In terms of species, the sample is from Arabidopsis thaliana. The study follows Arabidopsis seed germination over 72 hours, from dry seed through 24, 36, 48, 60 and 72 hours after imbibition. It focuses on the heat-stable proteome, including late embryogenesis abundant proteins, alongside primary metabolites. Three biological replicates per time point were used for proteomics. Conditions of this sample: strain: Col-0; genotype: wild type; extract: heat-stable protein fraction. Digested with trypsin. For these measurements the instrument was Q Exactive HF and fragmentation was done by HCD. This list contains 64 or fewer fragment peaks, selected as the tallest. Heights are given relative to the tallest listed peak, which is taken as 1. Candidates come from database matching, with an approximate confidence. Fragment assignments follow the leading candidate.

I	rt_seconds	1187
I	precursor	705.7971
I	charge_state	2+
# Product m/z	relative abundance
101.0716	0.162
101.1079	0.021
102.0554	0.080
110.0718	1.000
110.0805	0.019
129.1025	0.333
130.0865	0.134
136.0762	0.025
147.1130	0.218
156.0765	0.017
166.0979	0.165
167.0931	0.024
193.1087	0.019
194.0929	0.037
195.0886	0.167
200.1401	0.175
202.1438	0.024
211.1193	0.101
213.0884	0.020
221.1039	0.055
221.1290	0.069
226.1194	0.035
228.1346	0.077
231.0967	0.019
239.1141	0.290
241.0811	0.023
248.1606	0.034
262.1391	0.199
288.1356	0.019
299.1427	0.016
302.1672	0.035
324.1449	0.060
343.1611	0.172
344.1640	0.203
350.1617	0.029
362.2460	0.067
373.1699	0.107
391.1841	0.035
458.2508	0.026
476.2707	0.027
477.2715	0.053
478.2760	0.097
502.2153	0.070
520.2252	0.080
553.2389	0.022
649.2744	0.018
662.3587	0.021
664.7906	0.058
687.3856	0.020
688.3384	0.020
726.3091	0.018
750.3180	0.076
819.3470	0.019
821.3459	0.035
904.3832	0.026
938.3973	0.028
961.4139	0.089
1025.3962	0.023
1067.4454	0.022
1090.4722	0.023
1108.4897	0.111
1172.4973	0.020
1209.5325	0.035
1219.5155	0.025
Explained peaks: 110.0718: imm(H), 129.1025: y1-H2O, 239.1141: b2, 147.1130: y1, 262.1391: y2, 130.0865: y1-NH3, 373.1699: y3-H2O, 211.1193: a2, 961.4139: y9-CH4SO, 520.2252: y4, 102.0554: imm(E), 750.3180: y6, 502.2153: y4-H2O, 221.1039: b2-H2O, 1209.5325: y11-CH4SO, 391.1841: y3, 821.3459: y7, 1025.3962: y9, 101.1079: imm(K), 213.0884: internal-TE-H2O, 1172.4973: y10, 231.0967: internal-TE, 649.2744: y5
Match: HTFGM(ox)ATEEEDK (99%)
Mass error: +1.9 ppm
Matched intensity: 57%
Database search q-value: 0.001
Measured neutral mass: 1409.580 Da
Order not shown by the fragments: H1-T2, G4-M5